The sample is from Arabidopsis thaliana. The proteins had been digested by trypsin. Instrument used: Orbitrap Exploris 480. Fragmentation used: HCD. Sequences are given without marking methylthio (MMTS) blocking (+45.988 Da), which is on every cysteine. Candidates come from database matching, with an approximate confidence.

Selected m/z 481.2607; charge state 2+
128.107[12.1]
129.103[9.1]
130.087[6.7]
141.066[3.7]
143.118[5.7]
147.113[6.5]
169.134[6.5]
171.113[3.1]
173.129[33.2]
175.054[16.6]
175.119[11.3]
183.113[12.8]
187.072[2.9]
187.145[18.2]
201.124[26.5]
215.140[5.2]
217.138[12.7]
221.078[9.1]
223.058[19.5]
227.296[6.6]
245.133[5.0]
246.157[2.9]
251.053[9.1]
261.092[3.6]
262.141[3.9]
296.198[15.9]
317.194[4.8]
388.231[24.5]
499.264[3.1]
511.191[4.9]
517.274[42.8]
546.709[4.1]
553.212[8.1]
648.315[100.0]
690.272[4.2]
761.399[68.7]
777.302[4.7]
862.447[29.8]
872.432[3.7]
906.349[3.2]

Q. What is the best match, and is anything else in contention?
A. {"VTIMEAAAR": "high"}

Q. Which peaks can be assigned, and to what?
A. a2 at 173.129, y1 at 175.119, b2-H2O at 183.113, int(TI-CO) at 187.145, b2 at 201.124, int(TI) at 215.140, int(IM-CO) at 217.138, int(IM) at 245.133, y2 at 246.157, int(ME) at 261.092, b3-H2O at 296.198, y3 at 317.194, y4 at 388.231, y5-H2O at 499.264, y5 at 517.274, y6 at 648.315, y7 at 761.399, y8 at 862.447

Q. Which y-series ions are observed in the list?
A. y1, y2, y3, y4, y5, y6, y7 and y8.